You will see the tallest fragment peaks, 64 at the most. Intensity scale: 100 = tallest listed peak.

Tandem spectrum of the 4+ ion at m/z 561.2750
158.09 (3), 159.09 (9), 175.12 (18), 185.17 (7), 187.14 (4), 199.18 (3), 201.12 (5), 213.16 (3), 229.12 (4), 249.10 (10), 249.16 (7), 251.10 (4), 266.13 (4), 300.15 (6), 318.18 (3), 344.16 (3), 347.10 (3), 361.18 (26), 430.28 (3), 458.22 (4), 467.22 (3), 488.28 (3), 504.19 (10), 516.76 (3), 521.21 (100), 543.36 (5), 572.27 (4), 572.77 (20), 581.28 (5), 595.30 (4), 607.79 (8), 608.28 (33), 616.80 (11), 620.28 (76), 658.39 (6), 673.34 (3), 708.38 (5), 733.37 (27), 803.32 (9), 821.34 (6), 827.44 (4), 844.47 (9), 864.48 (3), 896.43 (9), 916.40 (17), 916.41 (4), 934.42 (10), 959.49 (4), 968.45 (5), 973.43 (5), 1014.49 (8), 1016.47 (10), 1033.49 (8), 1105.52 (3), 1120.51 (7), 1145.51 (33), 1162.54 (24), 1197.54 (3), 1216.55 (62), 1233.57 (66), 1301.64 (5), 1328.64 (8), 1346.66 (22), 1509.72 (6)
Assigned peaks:
158.09: y1-17
175.12: y1
185.17: internal LV-28
201.12: internal VE-28
213.16: internal LV
229.12: internal VE
249.10: b2-17
266.13: b2
300.15: internal VEA
344.16: y3-17
347.10: internal C[Carbamidomethyl]GE
361.18: y3
504.19: y4-17
521.21: y4
572.77: b10-18^2+
608.28: b11-18^2+
620.28: y5
733.37: y6
803.32: b7-18
821.34: b7
896.43: y7
916.41: b8-18
934.42: b8
1016.47: b9-17
1033.49: b9
1145.51: b10-17
1162.54: b10
1216.55: b11-17
1233.57: b11
1328.64: b12-18
1346.66: b12
1509.72: b13
Best candidate: QHLC[Trioxidation]GPHLVEALYLVC[Carbamidomethyl]GER (75%) or QHLC[Carbamidomethyl]GSHLVEALYLVC[Carbamidomethyl]GER at M+1 (5%)
Neutral mass: 2241.071 Da

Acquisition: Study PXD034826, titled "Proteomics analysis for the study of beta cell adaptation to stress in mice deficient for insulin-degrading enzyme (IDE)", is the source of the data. The sample material stems from Mus musculus. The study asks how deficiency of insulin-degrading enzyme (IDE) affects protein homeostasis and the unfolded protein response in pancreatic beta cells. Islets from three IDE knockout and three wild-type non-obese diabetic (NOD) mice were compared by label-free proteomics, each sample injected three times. Protease for the digest: trypsin. Spectra from timsTOF. Fragments with a clear isotope pattern were recalculated as singly charged ions.